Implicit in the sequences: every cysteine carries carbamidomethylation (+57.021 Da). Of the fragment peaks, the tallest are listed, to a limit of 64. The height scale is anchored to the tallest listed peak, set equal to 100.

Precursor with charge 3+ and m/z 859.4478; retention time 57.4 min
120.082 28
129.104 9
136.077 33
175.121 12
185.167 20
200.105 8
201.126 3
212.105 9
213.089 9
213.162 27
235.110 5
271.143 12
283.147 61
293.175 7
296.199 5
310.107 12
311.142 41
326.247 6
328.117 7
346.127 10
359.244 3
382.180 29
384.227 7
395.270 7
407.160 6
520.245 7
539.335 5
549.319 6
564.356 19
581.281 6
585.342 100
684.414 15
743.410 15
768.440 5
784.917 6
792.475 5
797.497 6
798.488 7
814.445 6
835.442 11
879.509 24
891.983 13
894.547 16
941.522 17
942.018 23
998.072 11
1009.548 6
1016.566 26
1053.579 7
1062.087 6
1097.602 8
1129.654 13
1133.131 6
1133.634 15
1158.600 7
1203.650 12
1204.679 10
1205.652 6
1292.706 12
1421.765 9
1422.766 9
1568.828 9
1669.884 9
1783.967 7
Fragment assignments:
| m/z | ion |
|---|---|
| 175.121 | y1 +R |
| 564.356 | y4 +LIY |
| 792.475 | y6 +LD |
| 879.509 | y7 +S |
| 1016.566 | y8 +H |
| 1129.654 | y9 +L |
| 1292.706 | y10 +Y |
| 1421.765 | y11 +E |
| 1568.828 | y12 +F |
| 784.917 | y12 2+ |
| 1669.884 | y13 +T |
| 835.442 | y13 2+ |
| 891.983 | y14 2+ +L |
| 941.522 | y15 2+ +V |
| 998.072 | y16 2+ +I |
| 1062.087 | y17 2+ +Q |
| 1097.602 | y18 2+ +A |
| 1133.131 | y19 2+ +A |
| 311.142 | b2 +FY |
| 382.180 | b3 +A |
| 581.281 | b5 +AQ |
| 1053.579 | y17-NH3 2+ |
| 1205.652 | y20-H2O 2+ |
| 283.147 | a2 |
| 185.167 | internal IV-CO |
| 200.105 | internal AQ |
| 201.126 | internal SL |
| 213.162 | internal IV |
| 235.110 | internal YA |
| 271.143 | internal AAQ |
| 326.247 | internal IVL |
| 384.227 | internal AAQI |
| 120.082 | imm. F |
| 136.077 | imm. Y |
| 942.018 | y15 2+ M+1 |
| 1133.634 | y19 2+ M+1 |
| 1422.766 | y11 M+1 |
Best match: FYAAQIVLTFEYLHSLDLIYR picked at isotope +1 [90%]
Modified residues: none
Calculated monoisotopic mass: 2574.3522 Da
Matched intensity: 64%
Bond coverage: 16 of 20

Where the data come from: Taxonomy: Homo sapiens. Proteins were cut into peptides with trypsin. Peptide fragmentation: HCD.